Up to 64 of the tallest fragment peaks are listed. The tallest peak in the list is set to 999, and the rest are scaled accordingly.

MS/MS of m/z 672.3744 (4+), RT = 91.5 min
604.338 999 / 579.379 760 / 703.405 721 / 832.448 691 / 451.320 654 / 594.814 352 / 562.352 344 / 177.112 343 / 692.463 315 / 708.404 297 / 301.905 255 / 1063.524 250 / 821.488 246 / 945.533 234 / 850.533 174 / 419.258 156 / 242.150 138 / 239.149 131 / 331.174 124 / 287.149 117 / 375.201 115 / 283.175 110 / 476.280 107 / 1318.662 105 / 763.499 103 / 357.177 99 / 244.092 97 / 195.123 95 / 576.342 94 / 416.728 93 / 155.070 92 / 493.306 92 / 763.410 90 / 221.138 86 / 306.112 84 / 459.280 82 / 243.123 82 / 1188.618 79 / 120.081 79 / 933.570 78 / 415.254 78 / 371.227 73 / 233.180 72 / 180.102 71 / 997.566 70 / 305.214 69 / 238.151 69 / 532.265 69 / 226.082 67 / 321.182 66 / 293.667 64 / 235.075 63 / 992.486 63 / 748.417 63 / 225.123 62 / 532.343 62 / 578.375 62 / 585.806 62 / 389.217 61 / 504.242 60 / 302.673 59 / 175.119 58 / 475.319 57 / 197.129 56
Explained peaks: 604.338 b3; 579.379 y2; 703.405 b4; 832.448 b5; 451.320 y1; 562.352 y2-17; 692.463 y3; 945.533 b6; 850.533 y5; 419.258 b1; 242.150 LQ internal; 476.280 b2; 1318.662 b9-17; 763.499 y4; 357.177 QVE internal; 244.092 NE internal; 576.342 a3; 306.112 M(ox)SA internal; 1188.618 b8; 120.081 Imm-F; 933.570 y6-64; 997.566 y6; 305.214 tag ion; 226.082 NE-18 internal; 235.075 M(ox)S internal; 389.217 FLQ internal; 504.242 LNEF internal
Top candidate: (tmtpro)-NGQVELNEFLQLM(ox)SAIQK(tmtpro)
Confidence in the match: 99%
Runners-up: none found
Molecular formula: C106[13C]14H198N26[15N]4O36S | Theoretical neutral mass: 2685.4657 Da | Bonds covered: 13 of 17 | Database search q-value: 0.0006

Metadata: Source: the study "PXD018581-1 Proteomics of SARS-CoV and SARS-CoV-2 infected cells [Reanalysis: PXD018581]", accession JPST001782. The sample: organism: Homo sapiens; strain: H1299; material: cells. The enzyme used for digestion was trypsin. Instrument used: Q Exactive HF-X.